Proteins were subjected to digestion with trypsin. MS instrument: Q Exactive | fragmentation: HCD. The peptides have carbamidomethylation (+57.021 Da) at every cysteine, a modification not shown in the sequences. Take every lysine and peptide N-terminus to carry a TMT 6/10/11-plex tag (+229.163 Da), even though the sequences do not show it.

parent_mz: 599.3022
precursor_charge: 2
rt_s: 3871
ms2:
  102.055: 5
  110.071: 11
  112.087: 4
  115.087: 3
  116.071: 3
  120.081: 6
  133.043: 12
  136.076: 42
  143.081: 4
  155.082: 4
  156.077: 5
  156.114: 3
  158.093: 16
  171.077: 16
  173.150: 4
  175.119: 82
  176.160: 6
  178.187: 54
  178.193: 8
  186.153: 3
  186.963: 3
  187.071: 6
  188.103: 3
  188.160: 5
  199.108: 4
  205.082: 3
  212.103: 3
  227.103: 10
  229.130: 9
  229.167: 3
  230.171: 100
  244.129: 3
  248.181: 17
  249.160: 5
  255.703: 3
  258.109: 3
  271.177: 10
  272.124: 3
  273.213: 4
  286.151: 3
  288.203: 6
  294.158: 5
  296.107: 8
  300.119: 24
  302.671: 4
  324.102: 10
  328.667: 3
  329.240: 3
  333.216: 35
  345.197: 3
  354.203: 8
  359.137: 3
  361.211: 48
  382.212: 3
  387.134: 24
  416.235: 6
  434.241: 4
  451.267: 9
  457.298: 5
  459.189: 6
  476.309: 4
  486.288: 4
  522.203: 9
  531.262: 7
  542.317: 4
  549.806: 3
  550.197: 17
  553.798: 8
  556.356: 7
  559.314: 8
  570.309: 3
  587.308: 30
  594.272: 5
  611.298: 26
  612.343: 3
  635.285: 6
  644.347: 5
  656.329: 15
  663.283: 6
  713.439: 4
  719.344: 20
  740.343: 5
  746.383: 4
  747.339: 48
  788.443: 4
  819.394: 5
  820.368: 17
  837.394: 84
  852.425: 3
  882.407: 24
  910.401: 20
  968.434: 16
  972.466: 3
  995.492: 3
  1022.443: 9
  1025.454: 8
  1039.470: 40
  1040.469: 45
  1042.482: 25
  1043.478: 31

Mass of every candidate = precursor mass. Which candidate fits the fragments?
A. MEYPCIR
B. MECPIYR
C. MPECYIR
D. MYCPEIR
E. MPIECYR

The answer is C, MPECYIR. For the b and y ions, the match counts are 5 for A, 5 for B, 10 for C, 5 for D and 4 for E.

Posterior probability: 99%
Peak identities: 102.06 = immonium E, 112.09 = immonium R-NH3, 133.04 = immonium C(cam), 136.08 = immonium Y, 158.09 = y1-NH3, 175.12 = y1, 230.17 = intact tag, 271.18 = y2-NH3, 288.20 = y2, 333.22 = a1, 361.21 = b1, 387.13 = internal-PEC, 434.24 = y3-NH3, 451.27 = y3, 550.20 = internal-PECY, 559.31 = a3, 587.31 = b3, 594.27 = y4-NH3, 611.30 = y4, 663.28 = internal-PECYI, 719.34 = a4, 740.34 = y5, 747.34 = b4, 820.37 = y6-NH3, 837.39 = y6, 882.41 = a5, 910.40 = b5